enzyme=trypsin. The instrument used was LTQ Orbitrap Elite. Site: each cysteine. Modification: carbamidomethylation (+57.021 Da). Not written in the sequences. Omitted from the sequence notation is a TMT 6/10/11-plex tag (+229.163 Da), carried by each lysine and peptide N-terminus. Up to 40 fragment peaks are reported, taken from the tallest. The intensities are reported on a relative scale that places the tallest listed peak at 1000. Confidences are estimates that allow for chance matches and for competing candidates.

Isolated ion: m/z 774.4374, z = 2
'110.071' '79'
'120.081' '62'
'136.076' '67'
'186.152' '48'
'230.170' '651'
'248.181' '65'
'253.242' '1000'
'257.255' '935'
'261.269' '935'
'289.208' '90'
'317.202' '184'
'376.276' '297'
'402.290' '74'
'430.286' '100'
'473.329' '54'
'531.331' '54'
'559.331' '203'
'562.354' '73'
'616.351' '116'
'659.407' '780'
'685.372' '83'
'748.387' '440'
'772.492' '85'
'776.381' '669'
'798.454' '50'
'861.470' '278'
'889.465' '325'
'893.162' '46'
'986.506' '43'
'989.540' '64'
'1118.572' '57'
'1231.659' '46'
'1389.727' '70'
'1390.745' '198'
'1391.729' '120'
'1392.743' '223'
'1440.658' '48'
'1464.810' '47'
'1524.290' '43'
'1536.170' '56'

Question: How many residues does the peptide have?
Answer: Length: 9 residues.

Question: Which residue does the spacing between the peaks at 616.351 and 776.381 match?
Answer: Observed 160.030, residue mass 160.031, matched to cysteine (C) with carbamidomethylation.

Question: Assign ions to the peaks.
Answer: 376.276 is y1 +K, 562.354 is y2 +W, 659.407 is y3 +P, 772.492 is y4 +L, 989.540 is y6 +GC, 317.202 is b1 +S, 430.286 is b2 +L, 559.331 is b3 +E, 616.351 is b4 +G, 776.381 is b5 +C, 889.465 is b6 +L, 289.208 is a1, 402.290 is a2, 531.331 is a3, 748.387 is a5, 861.470 is a6, 230.170 is whole tag

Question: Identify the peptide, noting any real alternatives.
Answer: SLEGCLPWK 99%

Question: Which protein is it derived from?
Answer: Lysophospholipase III (MGAL_10B048861, A0A8B6FFE2), residues 356 to 364.